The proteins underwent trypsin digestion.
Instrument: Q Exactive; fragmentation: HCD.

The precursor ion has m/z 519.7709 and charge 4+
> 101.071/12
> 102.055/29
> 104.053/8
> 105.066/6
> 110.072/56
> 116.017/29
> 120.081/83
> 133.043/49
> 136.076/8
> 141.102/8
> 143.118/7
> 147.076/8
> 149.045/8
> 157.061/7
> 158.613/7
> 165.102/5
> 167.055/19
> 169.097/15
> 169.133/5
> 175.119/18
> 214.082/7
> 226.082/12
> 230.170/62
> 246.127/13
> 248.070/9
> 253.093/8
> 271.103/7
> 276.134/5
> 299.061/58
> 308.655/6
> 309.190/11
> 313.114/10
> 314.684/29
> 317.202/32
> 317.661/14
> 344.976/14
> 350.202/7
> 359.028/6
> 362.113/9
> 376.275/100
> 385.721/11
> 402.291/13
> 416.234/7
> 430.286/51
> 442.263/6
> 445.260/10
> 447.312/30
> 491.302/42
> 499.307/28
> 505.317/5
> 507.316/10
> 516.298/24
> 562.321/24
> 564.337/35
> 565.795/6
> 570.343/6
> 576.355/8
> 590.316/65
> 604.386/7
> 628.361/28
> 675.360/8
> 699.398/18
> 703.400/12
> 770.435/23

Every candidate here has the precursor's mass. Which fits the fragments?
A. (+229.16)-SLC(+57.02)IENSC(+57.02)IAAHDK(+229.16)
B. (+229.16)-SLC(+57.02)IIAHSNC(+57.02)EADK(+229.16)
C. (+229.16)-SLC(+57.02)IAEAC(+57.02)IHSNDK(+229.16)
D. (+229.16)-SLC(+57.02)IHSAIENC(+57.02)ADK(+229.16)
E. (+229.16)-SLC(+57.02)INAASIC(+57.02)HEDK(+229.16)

It's A: (+229.16)-SLC(+57.02)IENSC(+57.02)IAAHDK(+229.16). Count of matched b and y ions: 14 for A, 6 for B, 6 for C, 6 for D and 6 for E.

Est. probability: 99%
Assignments:
- y1, 376.28
- y2, 491.30
- y3, 628.36
- y3^2, 314.68
- y4, 699.40
- y4^2, 350.20
- y5, 770.44
- y5^2, 385.72
- y6^2, 442.26
- y8^2, 565.80
- b1, 317.20
- b2, 430.29
- b3, 590.32
- b4, 703.40
- a2, 402.29
- a3, 562.32
- int(SC(+57.02)), 248.07
- int(HD), 253.09
- int(NSC(+57.02)), 362.11
- E immonium, 102.06
- H immonium, 110.07
- C(cam) immonium, 133.04
- whole tag, 230.17